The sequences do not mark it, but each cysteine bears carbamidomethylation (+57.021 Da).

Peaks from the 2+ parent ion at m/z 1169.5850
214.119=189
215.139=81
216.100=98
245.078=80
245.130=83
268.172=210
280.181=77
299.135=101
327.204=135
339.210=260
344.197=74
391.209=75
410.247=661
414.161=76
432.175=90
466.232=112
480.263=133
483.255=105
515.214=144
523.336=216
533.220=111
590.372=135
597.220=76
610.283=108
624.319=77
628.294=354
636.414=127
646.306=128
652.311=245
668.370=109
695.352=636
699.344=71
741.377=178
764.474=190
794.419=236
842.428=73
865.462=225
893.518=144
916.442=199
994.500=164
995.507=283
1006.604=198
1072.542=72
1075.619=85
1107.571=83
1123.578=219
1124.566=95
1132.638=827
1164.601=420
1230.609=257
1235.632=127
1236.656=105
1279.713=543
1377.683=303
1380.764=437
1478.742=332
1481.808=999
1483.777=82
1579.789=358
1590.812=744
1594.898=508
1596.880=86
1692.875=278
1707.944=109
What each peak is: 268.172 (y2 +SR[Label:13C(6)]), 339.210 (y3 +A), 410.247 (y4 +A), 523.336 (y5 +I), 636.414 (y6 +L), 764.474 (y7 +Q), 893.518 (y8 +E), 1006.604 (y9 +L), 1377.683 (y12 +FGS[Phospho]), 1478.742 (y13 +T), 1579.789 (y14 +T), 1692.875 (y15 +L), 432.175 (b4), 533.220 (b5 +T), 646.306 (b6 +L), 1075.619 (y10-H3PO4), 1132.638 (y11-H3PO4), 1279.713 (y12-H3PO4), 1380.764 (y13-H3PO4), 1481.808 (y14-H3PO4), 1594.898 (y15-H3PO4), 414.161 (b4-H2O), 515.214 (b5-H2O), 628.294 (b6-H2O), 741.377 (b7-H2O), 842.428 (b8-H2O), 215.139 (int TL), 216.100 (int SQ)
ID: TDSQTLLTTFGS[Phospho]LEQLIAASR[Label:13C(6)]
Estimated probability: 0.99
Mods: phosphorylation on S12 and a heavy SILAC label on R21
Molecular formula: C91[13C]6H163N26O38P
Intensity explained: 57%
Bond coverage: 14 of 20
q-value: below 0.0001
Protein match: DNA excision repair protein ERCC-1 (ERCC1, P07992)
Taxon: Homo sapiens
Precursor neutral mass: 2337.155 Da

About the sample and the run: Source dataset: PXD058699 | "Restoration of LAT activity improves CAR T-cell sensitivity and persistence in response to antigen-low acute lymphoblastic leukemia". Sample: Homo sapiens. Digestion enzyme: trypsin. The measurements were made on Q Exactive HF-X. Note that fragments of known charge are reported as if singly charged.